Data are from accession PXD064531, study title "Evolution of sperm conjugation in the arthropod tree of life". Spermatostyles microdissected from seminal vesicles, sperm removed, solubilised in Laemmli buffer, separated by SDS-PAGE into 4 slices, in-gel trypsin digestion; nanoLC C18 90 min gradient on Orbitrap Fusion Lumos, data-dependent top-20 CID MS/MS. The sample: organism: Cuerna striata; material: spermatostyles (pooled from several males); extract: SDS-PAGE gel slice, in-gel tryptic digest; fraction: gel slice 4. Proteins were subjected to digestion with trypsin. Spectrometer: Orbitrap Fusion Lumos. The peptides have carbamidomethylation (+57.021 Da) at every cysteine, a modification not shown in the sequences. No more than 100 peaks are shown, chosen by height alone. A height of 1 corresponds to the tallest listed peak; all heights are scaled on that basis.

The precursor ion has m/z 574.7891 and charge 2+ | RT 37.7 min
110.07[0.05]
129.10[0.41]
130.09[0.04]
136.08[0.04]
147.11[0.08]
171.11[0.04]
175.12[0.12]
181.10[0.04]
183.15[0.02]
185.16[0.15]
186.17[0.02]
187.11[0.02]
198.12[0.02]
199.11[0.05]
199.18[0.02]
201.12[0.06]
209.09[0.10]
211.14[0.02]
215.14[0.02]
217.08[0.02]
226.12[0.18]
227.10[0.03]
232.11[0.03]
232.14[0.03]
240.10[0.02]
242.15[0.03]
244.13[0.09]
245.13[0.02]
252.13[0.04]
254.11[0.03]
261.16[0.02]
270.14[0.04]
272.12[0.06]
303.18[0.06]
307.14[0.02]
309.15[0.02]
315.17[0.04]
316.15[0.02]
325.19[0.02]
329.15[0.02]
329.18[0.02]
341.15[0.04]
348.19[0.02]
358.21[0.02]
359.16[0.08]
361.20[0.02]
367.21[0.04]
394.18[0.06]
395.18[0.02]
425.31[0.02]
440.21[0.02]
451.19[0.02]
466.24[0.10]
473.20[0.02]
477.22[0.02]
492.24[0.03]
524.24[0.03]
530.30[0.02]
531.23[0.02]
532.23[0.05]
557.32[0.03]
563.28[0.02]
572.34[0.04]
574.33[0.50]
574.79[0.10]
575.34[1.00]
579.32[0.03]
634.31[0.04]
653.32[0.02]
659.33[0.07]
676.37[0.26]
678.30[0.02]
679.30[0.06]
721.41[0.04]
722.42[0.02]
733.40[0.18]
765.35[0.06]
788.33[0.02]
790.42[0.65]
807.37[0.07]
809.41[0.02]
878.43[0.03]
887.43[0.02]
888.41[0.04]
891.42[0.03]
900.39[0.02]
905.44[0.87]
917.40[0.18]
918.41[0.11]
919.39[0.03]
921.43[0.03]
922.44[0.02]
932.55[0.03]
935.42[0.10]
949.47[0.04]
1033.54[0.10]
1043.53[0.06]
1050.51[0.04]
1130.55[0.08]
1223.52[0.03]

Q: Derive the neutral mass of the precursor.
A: The expression (m/z − 1.00728) × 2 evaluates to 1147.564 Da.

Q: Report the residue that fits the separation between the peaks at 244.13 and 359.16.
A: Gap of 115.03 observed, consistent with residue mass 115.03 for aspartate (D).

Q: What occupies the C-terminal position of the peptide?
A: R, arginine.

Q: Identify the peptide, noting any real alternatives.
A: {"DKDGGPLYAGR": 0.99}

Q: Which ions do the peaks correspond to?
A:
m/z 175.12: y1
m/z 232.14: y2
m/z 303.18: y3
m/z 466.24: y4
m/z 579.32: y5
m/z 676.37: y6
m/z 733.40: y7
m/z 367.21: y7^2
m/z 790.42: y8
m/z 905.44: y9
m/z 1033.54: y10
m/z 244.13: b2
m/z 359.16: b3
m/z 473.20: b5
m/z 887.43: y9-H2O
m/z 888.41: y9-NH3
m/z 226.12: b2-H2O
m/z 227.10: b2-NH3
m/z 341.15: b3-H2O
m/z 574.79: precursor^2
m/z 183.15: PL-CO internal
m/z 211.14: PL internal
m/z 325.19: GGPL internal
m/z 136.08: Y immonium

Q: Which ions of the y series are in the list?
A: y1, y2, y3, y4, y5, y6, y7, y8, y9 and y10.

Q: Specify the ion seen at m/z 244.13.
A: m/z 244.13 is identified as b2, representing the first 2 residues (DK), charge 1+.

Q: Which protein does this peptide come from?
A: Uncharacterized protein (g.25091, A0A1B6G876, Cuerna arida), residues 102 to 112 (other genes whose proteins hold it: 2).